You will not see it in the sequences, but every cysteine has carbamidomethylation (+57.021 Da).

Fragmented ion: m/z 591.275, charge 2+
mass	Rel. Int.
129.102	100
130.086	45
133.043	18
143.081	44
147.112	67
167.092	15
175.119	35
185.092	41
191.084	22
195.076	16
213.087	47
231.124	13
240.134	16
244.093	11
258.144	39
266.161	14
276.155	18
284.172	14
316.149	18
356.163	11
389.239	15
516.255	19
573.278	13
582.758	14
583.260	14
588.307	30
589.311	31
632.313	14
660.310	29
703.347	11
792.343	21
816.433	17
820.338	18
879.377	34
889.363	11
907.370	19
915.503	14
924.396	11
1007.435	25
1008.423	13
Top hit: [Delta:H(2)C(2)]-RGFEGSCSQK - 65%
Peak identities:
y1-H2O 129.102
y1-NH3 130.086
C(cam) immonium 133.043
y1 147.112
y2-NH3 258.144
b4 516.255
b5 573.278
parent-NH3++ 582.758
parent-NH3++ isotope 583.260
a6 632.313
b6 660.310
a7 792.343
b7 820.338
a8 879.377
b8-H2O 889.363
b8 907.370

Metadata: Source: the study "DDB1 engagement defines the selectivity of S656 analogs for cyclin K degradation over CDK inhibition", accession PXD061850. Sample species: Homo sapiens. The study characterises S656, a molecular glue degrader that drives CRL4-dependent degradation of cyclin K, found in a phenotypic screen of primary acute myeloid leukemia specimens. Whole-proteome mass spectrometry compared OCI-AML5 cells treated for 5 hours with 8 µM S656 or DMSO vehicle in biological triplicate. Conditions of this sample: strain: OCI-AML5; material: cells. Proteins were subjected to digestion with trypsin. Fragmentation: HCD; instrument: Q Exactive HF.